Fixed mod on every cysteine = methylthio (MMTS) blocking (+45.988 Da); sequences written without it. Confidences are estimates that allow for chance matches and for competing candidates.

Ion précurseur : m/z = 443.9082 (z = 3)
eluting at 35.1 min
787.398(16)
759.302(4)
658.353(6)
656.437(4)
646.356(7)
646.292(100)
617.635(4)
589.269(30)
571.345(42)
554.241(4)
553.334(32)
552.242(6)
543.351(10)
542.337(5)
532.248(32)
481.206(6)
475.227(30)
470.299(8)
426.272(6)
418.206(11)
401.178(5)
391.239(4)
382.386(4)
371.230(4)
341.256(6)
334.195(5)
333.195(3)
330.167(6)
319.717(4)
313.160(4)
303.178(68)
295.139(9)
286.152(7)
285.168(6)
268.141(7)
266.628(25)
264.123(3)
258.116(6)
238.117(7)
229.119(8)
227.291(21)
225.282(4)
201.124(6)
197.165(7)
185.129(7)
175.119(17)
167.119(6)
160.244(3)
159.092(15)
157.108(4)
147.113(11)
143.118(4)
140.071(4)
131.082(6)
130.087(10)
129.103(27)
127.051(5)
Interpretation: KIVETLGGGGDQR - firm
PTMs: none
From protein: Probable disease resistance protein At5g45510 (At5g45510, Q8VZC7)
Protein positions: 32-44
Measured neutral mass: 1328.703 Da
Identified fragments: 157.11 [y1-H2O]; 175.12 [y1]; 201.12 [int. VE-CO]; 229.12 [int. VE]; 238.12 [y4 2+]; 258.12 [y5-NH3 2+]; 266.63 [y5 2+]; 285.17 [y2-H2O]; 286.15 [y2-NH3]; 295.14 [y6 2+]; 303.18 [y2]; 330.17 [int. VET]; 341.26 [b3]; 371.23 [b7 2+]; 401.18 [y3-NH3]; 418.21 [y3]; 470.30 [b4]; 475.23 [y4]; 532.25 [y5]; 543.35 [a5]; 553.33 [b5-H2O]; 571.35 [b5]; 589.27 [y6]; 646.29 [y7]

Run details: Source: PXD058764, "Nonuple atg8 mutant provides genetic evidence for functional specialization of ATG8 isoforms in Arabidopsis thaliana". The sample was prepared from Arabidopsis thaliana. Conditions of this sample: strain: Col-0; material: seedlings, 7-day-old; extract: streptavidin pull-down of biotinylated proteins, on-bead trypsin digest. The protease here was trypsin. Instrument: Orbitrap Exploris 480, HCD.